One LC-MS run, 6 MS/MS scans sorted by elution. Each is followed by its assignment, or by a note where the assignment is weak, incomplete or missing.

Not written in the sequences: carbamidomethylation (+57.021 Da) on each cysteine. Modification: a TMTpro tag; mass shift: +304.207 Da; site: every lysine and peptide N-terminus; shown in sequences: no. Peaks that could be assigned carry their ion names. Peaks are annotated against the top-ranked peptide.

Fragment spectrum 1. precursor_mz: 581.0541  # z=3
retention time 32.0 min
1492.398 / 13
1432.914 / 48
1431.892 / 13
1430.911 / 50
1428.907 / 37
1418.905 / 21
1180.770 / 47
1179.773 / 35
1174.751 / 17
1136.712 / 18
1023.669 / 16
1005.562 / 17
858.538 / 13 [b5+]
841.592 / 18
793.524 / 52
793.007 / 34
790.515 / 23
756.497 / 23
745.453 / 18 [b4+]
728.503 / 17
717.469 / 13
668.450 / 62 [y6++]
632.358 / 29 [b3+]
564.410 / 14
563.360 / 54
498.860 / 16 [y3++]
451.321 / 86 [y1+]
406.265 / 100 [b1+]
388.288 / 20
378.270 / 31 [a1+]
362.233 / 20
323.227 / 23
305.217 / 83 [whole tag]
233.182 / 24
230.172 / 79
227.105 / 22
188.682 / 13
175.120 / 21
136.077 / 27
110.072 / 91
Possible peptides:
* TPEILKK [fairly high]
Molecular formula: C62[13C]21H144N12[15N]6O20
Precursor mass error: +4.2 ppm
Bond coverage: 5 of 6
Residues whose order the peaks leave open: P2-E3

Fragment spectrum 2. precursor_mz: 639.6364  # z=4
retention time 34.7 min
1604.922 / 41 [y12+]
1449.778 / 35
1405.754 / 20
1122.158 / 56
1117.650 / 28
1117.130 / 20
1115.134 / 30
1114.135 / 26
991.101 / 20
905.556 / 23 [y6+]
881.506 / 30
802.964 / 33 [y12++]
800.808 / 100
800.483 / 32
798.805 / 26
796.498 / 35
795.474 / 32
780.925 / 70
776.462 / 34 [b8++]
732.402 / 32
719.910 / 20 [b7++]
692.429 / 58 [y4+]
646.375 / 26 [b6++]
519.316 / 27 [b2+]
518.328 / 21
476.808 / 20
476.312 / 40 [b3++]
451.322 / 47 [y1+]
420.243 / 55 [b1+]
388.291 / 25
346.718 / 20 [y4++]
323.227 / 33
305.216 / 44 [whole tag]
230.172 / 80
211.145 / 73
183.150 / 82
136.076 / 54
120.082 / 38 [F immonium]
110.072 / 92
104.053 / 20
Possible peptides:
* DVKPENFLVGRPGSK [high]
Molecular formula: C97[13C]21H194N24[15N]6O31
Precursor mass error: +4.4 ppm
Bond coverage: 9 of 14
Residues whose order the peaks leave open: P4-N6, G10-R11, P12-S14

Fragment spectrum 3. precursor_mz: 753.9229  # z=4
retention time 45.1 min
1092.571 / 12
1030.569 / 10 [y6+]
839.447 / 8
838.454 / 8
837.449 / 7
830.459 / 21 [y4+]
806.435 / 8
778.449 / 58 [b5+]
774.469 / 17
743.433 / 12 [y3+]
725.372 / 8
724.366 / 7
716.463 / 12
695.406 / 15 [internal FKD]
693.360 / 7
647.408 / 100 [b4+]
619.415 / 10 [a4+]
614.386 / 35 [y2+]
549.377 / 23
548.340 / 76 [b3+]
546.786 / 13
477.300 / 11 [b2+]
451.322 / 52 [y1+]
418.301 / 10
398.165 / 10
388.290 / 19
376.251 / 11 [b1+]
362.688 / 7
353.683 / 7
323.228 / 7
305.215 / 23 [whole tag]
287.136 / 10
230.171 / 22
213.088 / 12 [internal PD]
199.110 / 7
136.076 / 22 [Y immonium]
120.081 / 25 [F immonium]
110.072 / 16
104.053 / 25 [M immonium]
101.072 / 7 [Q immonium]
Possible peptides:
* ATAVMPDGQFKDISLSEYK [high]
Molecular formula: C117[13C]21H221N25[15N]6O40S
Precursor mass error: +5.5 ppm
Bond coverage: 10 of 18
Residues whose order the peaks leave open: P6-I13, S14-L15

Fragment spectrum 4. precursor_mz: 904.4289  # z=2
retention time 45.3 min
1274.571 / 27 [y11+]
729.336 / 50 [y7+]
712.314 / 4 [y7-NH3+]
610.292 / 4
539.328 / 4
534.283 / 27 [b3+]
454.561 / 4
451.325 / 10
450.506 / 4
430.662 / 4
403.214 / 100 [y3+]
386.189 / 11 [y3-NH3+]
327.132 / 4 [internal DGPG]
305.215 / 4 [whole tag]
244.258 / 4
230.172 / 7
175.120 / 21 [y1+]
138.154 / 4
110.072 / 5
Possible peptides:
* GGDPFWDGPGDPMR [fairly high]
Molecular formula: C74[13C]7H115N19[15N]2O24S
Precursor mass error: +6.2 ppm
Bond coverage: 4 of 13
Residues whose order the peaks leave open: G1-D3, P4-D7, G8-D11, P12-M13

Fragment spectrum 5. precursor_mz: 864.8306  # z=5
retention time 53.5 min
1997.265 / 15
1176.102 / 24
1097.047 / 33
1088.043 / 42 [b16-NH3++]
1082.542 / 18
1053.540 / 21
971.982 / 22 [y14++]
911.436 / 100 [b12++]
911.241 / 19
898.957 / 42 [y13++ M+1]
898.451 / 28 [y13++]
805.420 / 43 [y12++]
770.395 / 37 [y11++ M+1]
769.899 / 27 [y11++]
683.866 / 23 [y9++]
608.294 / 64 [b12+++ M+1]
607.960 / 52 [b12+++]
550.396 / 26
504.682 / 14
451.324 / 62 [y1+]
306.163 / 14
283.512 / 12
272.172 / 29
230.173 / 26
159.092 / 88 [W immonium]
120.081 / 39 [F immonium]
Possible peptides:
* REEFRPEAEEEDIIGSWFWAGDEDRFEPAAK [low]

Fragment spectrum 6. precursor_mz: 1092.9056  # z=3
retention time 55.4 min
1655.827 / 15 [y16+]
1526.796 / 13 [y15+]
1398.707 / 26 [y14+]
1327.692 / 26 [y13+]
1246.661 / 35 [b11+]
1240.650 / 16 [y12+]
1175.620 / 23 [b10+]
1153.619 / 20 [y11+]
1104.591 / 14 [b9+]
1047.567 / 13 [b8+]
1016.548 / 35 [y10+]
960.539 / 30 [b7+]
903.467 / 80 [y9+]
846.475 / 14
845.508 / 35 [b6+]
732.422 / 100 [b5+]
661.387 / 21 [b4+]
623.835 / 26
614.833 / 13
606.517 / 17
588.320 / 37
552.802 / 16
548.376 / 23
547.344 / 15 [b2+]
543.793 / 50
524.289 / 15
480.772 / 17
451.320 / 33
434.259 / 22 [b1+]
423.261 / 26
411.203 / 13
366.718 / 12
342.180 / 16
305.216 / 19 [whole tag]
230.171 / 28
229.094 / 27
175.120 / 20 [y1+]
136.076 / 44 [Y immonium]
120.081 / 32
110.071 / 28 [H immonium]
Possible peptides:
* ELGGAIDSGAAYVLEQASSHIGNSTQAAVR [high]
Molecular formula: C133[13C]7H227N39[15N]2O49
Precursor mass error: +7.4 ppm
Bond coverage: 19 of 29
Residues whose order the peaks leave open: Y12-L14, G22-V29

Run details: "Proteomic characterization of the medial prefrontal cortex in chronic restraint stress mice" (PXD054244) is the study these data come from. The sample material stems from Mus musculus. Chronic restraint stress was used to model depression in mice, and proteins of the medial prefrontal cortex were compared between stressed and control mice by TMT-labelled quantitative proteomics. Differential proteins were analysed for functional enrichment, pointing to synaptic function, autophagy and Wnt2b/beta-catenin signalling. Sample conditions: material: medial prefrontal cortex. Proteins were proteolysed with trypsin. What were the spectra measured on? Orbitrap Fusion Lumos.